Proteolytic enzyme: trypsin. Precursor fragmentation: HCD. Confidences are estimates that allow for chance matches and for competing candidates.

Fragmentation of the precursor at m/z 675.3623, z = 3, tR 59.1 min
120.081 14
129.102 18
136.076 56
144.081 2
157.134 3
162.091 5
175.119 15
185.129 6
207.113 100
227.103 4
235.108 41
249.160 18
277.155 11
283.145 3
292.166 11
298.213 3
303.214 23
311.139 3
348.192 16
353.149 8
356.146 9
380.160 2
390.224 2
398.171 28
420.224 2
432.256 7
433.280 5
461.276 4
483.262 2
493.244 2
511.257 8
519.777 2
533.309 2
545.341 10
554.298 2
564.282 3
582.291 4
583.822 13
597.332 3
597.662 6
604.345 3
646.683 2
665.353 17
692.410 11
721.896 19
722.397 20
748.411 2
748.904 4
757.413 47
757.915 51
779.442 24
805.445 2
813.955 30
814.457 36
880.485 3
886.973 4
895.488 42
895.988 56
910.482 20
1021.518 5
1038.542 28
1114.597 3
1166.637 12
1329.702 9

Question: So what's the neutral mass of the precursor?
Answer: Subtract 1.00728 from the m/z and multiply the result by 3: 2023.065 Da.

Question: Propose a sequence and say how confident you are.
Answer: SFYLALYKQMSFLEKR (0.99)

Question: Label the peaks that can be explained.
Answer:
imm. F: 120.08
imm. Y: 136.08
internal-LA-CO: 157.13
y1: 175.12
internal-LA: 185.13
a2: 207.11
b2: 235.11
internal-YL-CO: 249.16
internal-YL: 277.16
internal-FY-CO: 283.15
internal-YK: 292.17
internal-LAL: 298.21
y2: 303.21
internal-FY: 311.14
internal-YLA: 348.19
b3-H2O: 380.16
y6++: 390.22
b3: 398.17
internal-YKQ: 420.22
y3: 432.26
internal-YLAL: 461.28
a4: 483.26
b4-H2O: 493.24
b4: 511.26
y8++: 519.78
internal-LYKQ: 533.31
y4: 545.34
a5: 554.30
b5-H2O: 564.28
b5: 582.29
y9++: 583.82
y14+++: 597.33
y14+++ 13C: 597.66
y10++: 665.35
y5: 692.41
y11++: 721.90
y11++ 13C: 722.40
y12-H2O++: 748.41
y12-NH3++: 748.90
y12++: 757.41
y12++ 13C: 757.92
y6: 779.44
y13-NH3++: 805.45
y13++: 813.96
y13++ 13C: 814.46
y14-NH3++: 886.97
y14++: 895.49
y14++ 13C: 895.99
y7: 910.48
y8-NH3: 1021.52
y8: 1038.54
b9: 1114.60
y9: 1166.64
y10: 1329.70